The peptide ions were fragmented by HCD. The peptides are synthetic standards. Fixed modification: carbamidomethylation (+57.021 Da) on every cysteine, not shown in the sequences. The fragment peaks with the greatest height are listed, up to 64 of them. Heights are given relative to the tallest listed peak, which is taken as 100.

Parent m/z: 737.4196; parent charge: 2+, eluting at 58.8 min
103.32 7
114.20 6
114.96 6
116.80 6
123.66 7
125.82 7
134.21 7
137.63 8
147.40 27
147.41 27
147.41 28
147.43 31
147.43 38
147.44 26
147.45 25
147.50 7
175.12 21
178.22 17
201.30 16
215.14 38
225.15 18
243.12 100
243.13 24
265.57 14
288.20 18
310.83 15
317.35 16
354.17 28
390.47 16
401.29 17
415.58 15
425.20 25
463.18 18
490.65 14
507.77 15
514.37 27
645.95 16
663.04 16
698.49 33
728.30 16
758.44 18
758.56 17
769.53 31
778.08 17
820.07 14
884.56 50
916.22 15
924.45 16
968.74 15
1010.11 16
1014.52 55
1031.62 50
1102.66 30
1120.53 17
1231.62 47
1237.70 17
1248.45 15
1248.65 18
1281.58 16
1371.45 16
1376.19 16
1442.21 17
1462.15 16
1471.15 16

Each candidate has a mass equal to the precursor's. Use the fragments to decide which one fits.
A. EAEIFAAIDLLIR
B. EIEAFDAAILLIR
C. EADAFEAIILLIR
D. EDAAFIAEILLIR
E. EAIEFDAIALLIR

Answer: B (EIEAFDAAILLIR). Compare the matched b and y ions: 6 for A, 10 for B, 4 for C, 4 for D and 8 for E.

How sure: 99%
Peak annotations:
y(1): 175.12
a(2): 215.14
b(2): 243.13
y(2): 288.20
b(3)-H2O: 354.17
y(3): 401.29
b(4)-H2O: 425.20
internal EAFD: 463.18
y(4): 514.37
y(6): 698.49
y(7): 769.53
y(8): 884.56
y(9): 1031.62
y(10): 1102.66